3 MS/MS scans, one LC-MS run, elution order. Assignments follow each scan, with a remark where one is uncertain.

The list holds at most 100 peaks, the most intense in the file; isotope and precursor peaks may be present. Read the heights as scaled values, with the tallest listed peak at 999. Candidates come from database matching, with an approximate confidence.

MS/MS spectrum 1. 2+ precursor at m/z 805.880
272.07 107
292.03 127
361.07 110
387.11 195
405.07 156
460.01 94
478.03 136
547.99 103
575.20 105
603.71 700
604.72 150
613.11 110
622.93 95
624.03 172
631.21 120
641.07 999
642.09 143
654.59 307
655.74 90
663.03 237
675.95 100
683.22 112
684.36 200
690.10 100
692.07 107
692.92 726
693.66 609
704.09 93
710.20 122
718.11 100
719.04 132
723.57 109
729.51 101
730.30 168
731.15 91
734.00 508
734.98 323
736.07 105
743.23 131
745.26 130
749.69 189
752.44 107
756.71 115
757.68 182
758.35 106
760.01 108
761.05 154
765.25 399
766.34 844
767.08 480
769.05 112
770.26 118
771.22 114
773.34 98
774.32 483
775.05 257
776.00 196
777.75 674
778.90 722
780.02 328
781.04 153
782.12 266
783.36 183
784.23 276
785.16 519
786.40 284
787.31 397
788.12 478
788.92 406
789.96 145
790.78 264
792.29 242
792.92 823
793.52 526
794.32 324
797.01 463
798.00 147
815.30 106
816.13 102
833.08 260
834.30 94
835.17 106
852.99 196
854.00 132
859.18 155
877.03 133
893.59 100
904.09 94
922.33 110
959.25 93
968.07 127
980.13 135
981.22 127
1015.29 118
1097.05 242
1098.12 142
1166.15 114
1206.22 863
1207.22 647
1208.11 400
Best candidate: VGFTPEFVADM(ox)EPR
How sure: 0.99
Fragment assignments: 603.71 (y10++), 797.01 (precursor-H2O++), 654.59 (y11++), 387.11 (b4-H2O), 405.07 (b4), 631.21 (b6), 272.07 (y2)

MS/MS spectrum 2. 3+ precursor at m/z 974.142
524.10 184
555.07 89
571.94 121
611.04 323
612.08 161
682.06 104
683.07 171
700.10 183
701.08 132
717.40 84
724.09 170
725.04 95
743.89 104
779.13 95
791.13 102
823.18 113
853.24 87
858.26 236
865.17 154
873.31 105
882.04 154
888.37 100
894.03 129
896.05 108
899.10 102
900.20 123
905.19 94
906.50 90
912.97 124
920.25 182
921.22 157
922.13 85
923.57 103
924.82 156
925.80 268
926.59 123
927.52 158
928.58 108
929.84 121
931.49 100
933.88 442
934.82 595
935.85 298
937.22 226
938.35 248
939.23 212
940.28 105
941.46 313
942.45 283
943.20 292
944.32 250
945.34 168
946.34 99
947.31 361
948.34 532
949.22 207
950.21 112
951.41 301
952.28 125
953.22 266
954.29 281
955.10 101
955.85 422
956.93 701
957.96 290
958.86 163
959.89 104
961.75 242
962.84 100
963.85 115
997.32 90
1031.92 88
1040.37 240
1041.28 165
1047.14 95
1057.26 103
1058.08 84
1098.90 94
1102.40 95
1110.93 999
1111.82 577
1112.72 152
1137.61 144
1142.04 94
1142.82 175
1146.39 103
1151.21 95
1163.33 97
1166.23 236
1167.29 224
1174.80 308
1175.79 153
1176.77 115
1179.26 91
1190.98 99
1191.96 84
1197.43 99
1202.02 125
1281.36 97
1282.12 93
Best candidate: W(ox)GVNVQPYSGSPANFAAYTAVLSPHDR
How sure: 0.35
Lower-ranked matches: something else, 0.65
Fragment assignments: 1110.93 (y21++), 611.04 (y5), 1174.80 (y22++), 612.08 (y5 13C)

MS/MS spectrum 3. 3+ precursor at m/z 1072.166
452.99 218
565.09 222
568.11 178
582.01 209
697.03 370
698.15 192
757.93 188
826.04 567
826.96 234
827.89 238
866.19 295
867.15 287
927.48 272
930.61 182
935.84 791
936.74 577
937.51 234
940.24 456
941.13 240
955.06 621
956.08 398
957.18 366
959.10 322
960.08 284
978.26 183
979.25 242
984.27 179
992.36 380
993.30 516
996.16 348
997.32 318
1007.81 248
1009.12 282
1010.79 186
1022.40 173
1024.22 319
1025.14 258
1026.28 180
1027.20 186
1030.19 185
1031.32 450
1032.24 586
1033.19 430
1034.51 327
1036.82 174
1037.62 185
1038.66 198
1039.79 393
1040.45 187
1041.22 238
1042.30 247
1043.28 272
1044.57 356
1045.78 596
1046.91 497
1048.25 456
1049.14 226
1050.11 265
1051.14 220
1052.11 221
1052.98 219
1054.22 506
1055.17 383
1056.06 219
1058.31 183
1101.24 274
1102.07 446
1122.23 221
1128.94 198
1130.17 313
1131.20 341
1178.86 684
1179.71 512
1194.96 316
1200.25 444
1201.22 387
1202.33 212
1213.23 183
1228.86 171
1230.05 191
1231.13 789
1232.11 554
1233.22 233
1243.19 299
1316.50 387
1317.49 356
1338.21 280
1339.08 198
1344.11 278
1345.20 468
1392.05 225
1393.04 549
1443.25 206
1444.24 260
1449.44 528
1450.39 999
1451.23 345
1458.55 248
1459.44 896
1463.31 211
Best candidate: MVAVQSNNVSAVNEALNEIYLEEEDYDR
How sure: 0.90
Fragment assignments: 935.84 (b18++), 1231.13 (y9), 955.06 (y7), 826.04 (y6), 1232.11 (y9 13C), 1200.25 (b12), 956.08 (y7 13C), 1201.22 (b12 13C), 992.36 (b19++), 697.03 (y5), 1194.96 (b22++), 1130.17 (b21++), 1243.19 (y21++), 1101.24 (b11), 1050.11 (y8-H2O), 1007.81 (y16++), 826.96 (y6 13C), 1051.14 (y8-H2O 13C), 452.99 (y3), 1463.31 (b26++), 1443.25 (b14), 698.15 (y5 13C), 757.93 (b15++), 1030.19 (b10), 1213.23 (y9-H2O), 568.11 (y4)

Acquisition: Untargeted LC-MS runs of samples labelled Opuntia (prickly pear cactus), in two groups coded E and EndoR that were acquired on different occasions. The proteins were cleaved with trypsin. MS2 fragmentation method: CID. Fragments were measured at unit resolution, so match them within 0.5 m/z.